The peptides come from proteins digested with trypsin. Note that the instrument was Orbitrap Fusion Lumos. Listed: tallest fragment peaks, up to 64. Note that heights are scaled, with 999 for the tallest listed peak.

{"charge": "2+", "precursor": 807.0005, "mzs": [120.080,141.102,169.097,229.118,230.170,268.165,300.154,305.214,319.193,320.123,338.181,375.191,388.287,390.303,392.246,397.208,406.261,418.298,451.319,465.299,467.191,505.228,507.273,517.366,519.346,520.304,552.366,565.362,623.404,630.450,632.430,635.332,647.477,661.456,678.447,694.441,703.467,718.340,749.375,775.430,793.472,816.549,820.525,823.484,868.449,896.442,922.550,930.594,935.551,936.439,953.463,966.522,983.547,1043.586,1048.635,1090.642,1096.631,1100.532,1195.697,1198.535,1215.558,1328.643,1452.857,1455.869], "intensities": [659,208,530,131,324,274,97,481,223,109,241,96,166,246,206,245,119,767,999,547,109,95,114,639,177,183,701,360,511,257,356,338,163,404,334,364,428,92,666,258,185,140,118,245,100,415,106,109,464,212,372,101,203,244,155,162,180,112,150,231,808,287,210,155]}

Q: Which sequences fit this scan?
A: [TMTpro]-LVLW[Trp->Kynurenin]DINK[TMTpro]
Conf.: fairly high, 90%

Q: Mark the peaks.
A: whole tag = 305.214; a1 = 390.303; b1 = 418.298; y1 = 451.319; b2 = 517.366; y2 = 565.362; b3 = 630.450; y3 = 678.447; y4 = 793.472; b4 = 820.525; b5 = 935.551; y5-17 = 966.522; y5 = 983.547; b6 = 1048.635; y6 = 1096.631; y7 = 1195.697

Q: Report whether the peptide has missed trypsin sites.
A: No, none.

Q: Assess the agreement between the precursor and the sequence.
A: We calculate m/z 806.9995, so the error is +1.2 ppm.

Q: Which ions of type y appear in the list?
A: y1, y2, y3, y4, y5, y6 and y7.

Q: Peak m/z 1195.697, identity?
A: The ion observed at m/z 1195.697 is y7. It represents the last 7 residues (VLWDINK), charge 1+.